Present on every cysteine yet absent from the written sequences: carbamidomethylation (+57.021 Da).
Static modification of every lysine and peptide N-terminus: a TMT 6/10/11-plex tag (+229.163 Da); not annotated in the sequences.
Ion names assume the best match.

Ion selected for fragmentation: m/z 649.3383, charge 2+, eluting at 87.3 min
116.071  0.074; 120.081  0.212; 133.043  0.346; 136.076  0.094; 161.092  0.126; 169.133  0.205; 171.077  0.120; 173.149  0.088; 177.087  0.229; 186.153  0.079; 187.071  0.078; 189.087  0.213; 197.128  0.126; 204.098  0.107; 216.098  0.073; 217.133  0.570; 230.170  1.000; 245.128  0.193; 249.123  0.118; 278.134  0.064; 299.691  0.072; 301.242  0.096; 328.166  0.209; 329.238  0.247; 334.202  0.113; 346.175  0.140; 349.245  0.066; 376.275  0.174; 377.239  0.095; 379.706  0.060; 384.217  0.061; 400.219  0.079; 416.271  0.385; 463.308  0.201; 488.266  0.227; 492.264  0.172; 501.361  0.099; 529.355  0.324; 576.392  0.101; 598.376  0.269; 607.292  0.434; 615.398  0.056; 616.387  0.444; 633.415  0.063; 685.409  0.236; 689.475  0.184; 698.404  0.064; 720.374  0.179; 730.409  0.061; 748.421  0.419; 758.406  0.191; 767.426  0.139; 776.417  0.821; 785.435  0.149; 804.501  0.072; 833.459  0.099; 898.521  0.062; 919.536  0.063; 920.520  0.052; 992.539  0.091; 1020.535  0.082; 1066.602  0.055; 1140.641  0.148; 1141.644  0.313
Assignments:
m/z 177.087: y2 +SA
m/z 278.134: y3 +T
m/z 329.238: b1 +V
m/z 416.271: b2 +S
m/z 529.355: b3 +I
m/z 616.387: b4 +S
m/z 776.417: b5 +C
m/z 1020.535: b7 +PF
m/z 598.376: b4-H2O
m/z 758.406: b5-H2O
m/z 301.242: a1
m/z 501.361: a3
m/z 748.421: a5
m/z 992.539: a7
m/z 328.166: internal PFT-H2O
m/z 346.175: internal PFT
m/z 120.081: imm(F)
m/z 133.043: imm(C(cam))
m/z 230.170: intact tag
Hits:
1) VSISCPFTSA [0.99]
Chemical formula: C54[13C]4H93N12[15N]O18S
Monoisotopic mass: 1296.6587 Da
Precursor error: +2.6 ppm
Backbone bonds with an ion: 7 of 9
Protein match: Polymeric immunoglobulin receptor (PIGR, A0A9L0T780)
Taxon: Equus caballus
Neutral mass: 1296.662 Da
Residues whose order the peaks leave open: P6-F7, S9-A10

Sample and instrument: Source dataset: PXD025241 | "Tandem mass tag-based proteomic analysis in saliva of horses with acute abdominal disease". The sample was prepared from Equus caballus. Protease: trypsin. Instrument | Q Exactive Plus.